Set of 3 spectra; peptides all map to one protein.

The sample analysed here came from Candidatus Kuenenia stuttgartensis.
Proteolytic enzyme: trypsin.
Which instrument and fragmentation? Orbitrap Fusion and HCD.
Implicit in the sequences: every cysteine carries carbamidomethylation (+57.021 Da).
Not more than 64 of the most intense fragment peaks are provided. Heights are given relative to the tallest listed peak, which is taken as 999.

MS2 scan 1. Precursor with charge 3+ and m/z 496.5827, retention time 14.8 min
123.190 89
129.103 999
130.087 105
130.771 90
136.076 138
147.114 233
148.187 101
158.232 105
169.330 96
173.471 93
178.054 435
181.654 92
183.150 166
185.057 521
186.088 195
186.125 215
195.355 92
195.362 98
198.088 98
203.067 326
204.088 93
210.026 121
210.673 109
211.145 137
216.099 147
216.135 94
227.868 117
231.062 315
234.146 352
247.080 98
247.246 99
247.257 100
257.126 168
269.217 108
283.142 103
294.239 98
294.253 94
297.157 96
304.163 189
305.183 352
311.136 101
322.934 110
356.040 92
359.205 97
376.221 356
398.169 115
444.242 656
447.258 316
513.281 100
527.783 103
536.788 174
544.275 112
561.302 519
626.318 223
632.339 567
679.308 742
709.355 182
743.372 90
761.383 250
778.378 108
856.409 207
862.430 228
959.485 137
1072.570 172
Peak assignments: y1 = 147.114; y2 = 234.146; y3 = 305.183; y4 = 376.221; y5 = 447.258; y6 = 561.302; y7 = 632.339; y8 = 761.383; y9 = 862.430; y11 = 1072.570; y11^2 = 536.788; b2 = 231.062; b6 = 626.318; b8 = 856.409; y1-H2O = 129.103; y1-NH3 = 130.087; y2-H2O = 216.135; y6-NH3 = 544.275; y8-H2O = 743.372; y11-H2O^2 = 527.783; b4-H2O = 398.169; b7-H2O = 709.355; a2 = 203.067; PL-CO internal = 183.150; AN internal = 186.088; GK internal = 186.125; PL internal = 211.145; ANA internal = 257.126
First choice: DDGKPLTEANAAASK, probability 99%

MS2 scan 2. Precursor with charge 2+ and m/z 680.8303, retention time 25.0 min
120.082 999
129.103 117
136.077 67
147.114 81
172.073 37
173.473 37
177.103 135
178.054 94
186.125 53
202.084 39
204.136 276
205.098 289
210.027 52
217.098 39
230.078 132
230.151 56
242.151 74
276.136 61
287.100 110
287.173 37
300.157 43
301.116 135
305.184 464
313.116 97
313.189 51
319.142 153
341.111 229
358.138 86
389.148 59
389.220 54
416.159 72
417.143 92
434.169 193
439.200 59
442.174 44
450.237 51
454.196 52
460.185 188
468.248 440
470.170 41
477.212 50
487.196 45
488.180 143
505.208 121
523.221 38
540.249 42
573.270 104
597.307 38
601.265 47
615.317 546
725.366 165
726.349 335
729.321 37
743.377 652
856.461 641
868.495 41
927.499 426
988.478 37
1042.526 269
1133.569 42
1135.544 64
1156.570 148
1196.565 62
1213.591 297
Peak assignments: y1 = 147.114; y2 = 204.136; y3 = 305.184; y4 = 468.248; y5 = 615.317; y6 = 743.377; y7 = 856.461; y8 = 927.499; y9 = 1042.526; y10 = 1156.570; y11 = 1213.591; b2 = 205.098; b3 = 319.142; b4 = 434.169; b5 = 505.208; y1-H2O = 129.103; y2-H2O = 186.125; y3-H2O = 287.173; y4-H2O = 450.237; y5-H2O = 597.307; y6-H2O = 725.366; y6-NH3 = 726.349; y11-NH3 = 1196.565; b4-H2O = 416.159; b4-NH3 = 417.143; b5-H2O = 487.196; b5-NH3 = 488.180; b6-NH3 = 601.265; b7-NH3 = 729.321; a2 = 177.103; a5 = 477.212; GN internal = 172.073; ND-CO internal = 202.084; ND internal = 230.078; IQ internal = 242.151; QF internal = 276.136; GND internal = 287.100; DAI internal = 300.157; NDA internal = 301.116; AIQ internal = 313.189; GNDA internal = 358.138; IQF internal = 389.220; QFY internal = 439.200; QFYT internal = 540.249; imm. F = 120.082; imm. Y = 136.077
First choice: FGNDAIQFYTGK, probability 99%

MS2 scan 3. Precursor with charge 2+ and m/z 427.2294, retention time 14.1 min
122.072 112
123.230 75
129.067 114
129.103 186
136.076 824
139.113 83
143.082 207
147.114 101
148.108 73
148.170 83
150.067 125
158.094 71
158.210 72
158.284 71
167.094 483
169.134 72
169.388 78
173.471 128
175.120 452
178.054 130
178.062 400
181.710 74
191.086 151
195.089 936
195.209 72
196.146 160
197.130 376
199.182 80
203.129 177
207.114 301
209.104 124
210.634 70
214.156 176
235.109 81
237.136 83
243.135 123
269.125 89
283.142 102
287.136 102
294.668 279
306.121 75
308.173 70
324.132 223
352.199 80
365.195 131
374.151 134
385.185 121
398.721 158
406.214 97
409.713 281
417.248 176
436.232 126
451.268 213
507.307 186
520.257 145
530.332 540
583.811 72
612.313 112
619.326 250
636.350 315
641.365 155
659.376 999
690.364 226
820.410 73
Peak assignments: y1 = 175.120; y3 = 417.248; y4 = 530.332; y5 = 659.376; y6^2 = 398.721; b2 = 195.089; b3 = 324.132; y1-NH3 = 158.094; y2-NH3 = 287.136; y5-H2O = 641.365; b3-H2O = 306.121; a2 = 167.094
First choice: GHELIER, probability 99%

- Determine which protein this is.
  2,3-bisphosphoglycerate-independent phosphoglycerate mutase (ppd, Q1Q4Z5, Kuenenia stuttgartiensis).

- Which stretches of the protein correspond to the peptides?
  FGNDAIQFYTGK (130-141), DDGKPLTEANAAASK (365-379), GHELIER (385-391).

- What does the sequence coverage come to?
  34 of 397 residues, which is 9%.